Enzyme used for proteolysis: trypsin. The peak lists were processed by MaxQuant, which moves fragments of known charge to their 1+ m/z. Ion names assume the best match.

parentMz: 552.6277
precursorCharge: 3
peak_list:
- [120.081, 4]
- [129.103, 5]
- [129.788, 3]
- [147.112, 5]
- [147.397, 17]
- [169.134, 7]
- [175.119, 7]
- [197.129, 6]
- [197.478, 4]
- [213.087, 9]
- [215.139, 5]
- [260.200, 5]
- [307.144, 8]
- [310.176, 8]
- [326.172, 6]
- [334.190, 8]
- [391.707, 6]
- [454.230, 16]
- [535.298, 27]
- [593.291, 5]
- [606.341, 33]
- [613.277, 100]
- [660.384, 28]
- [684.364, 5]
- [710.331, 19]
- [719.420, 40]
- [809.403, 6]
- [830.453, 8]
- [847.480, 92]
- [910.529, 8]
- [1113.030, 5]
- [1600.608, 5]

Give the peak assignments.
{"175.119": "y1 +R", "535.298": "y4 +NFV", "606.341": "y5 +A", "719.420": "y6 +I", "847.480": "y7 +Q", "613.277": "b5", "307.144": "b5++", "710.331": "b6 +P", "809.403": "b7 +V", "830.453": "y7-NH3", "169.134": "PV-CO internal", "197.129": "PV internal", "120.081": "F immonium"}

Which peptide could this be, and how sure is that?
M[+15.9949]THLNPVQIANFVR
How sure: 99%

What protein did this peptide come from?
Uncharacterized protein LOC118271762 (LOC118271762, A0A9R0D7X1, Spodoptera frugiperda), residues 429 to 442; the same sequence is also encoded elsewhere (other genes: 2).

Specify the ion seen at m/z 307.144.
m/z 307.144 is identified as b5++, representing the first 5 residues (MTHLN), charge 2+.

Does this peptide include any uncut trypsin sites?
It has none.

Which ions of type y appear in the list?
y1, y4, y5, y6 and y7.